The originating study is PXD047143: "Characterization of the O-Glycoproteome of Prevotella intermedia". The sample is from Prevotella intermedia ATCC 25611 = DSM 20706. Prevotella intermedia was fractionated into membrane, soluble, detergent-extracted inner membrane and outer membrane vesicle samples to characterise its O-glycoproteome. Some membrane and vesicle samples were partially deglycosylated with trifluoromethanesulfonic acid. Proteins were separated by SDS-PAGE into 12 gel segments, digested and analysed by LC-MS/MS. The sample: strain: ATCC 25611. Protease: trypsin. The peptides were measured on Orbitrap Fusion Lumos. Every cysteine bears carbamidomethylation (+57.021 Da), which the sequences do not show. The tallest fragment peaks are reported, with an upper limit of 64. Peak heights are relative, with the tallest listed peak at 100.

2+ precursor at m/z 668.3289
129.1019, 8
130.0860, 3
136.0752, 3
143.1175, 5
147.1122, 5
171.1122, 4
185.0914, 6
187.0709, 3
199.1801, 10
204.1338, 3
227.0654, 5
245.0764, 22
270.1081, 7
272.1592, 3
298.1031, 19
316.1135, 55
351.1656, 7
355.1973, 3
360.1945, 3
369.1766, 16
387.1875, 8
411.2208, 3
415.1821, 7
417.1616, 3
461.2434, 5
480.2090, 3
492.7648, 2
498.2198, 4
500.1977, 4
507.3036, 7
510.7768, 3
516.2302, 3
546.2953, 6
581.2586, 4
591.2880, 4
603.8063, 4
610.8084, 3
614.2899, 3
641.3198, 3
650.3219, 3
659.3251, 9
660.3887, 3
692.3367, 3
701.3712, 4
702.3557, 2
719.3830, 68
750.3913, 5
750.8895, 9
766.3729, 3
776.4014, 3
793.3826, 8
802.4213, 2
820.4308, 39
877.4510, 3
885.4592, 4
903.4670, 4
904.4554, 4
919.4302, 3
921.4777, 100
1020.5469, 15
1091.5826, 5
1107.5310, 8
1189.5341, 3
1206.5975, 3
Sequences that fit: {"EDAVTTPDRFGK": "confident"}
Formula: C57H90N16O21 | Theoretical neutral mass: 1334.6466 Da | Mass error: -2.5 ppm | Cleavages seen: 9 of 11 | Stretches of unproven order: P7-D8, R9-F10
Matched peaks:
129.1019, 8 = y1-H2O
130.0860, 3 = y1-NH3
136.0752, 3 = unknown
143.1175, 5 = internal AV-CO
147.1122, 5 = y1
171.1122, 4 = internal AV
185.0914, 6 = unknown
187.0709, 3 = internal DA
199.1801, 10 = unknown
204.1338, 3 = y2
227.0654, 5 = b2-H2O
245.0764, 22 = b2
270.1081, 7 = unknown
272.1592, 3 = internal AVT
298.1031, 19 = b3-H2O
316.1135, 55 = b3
351.1656, 7 = unknown
355.1973, 3 = unknown
360.1945, 3 = y6++
369.1766, 16 = unknown
387.1875, 8 = a4
411.2208, 3 = unknown
415.1821, 7 = b4
417.1616, 3 = unknown
461.2434, 5 = y8++
480.2090, 3 = unknown
492.7648, 2 = unknown
498.2198, 4 = b5-H2O
500.1977, 4 = unknown
507.3036, 7 = y4
510.7768, 3 = y9++
516.2302, 3 = b5
546.2953, 6 = y10++
581.2586, 4 = unknown
591.2880, 4 = unknown
603.8063, 4 = y11++
610.8084, 3 = unknown
614.2899, 3 = unknown
641.3198, 3 = unknown
650.3219, 3 = unknown
659.3251, 9 = precursor-H2O++
660.3887, 3 = unknown
692.3367, 3 = unknown
701.3712, 4 = y6-H2O
702.3557, 2 = y6-NH3
719.3830, 68 = y6
750.3913, 5 = unknown
750.8895, 9 = unknown
766.3729, 3 = unknown
776.4014, 3 = unknown
793.3826, 8 = unknown
802.4213, 2 = y7-H2O
820.4308, 39 = y7
877.4510, 3 = unknown
885.4592, 4 = unknown
903.4670, 4 = y8-H2O
904.4554, 4 = y8-NH3
919.4302, 3 = unknown
921.4777, 100 = y8
1020.5469, 15 = y9
1091.5826, 5 = y10
1107.5310, 8 = unknown
1189.5341, 3 = unknown
1206.5975, 3 = unknown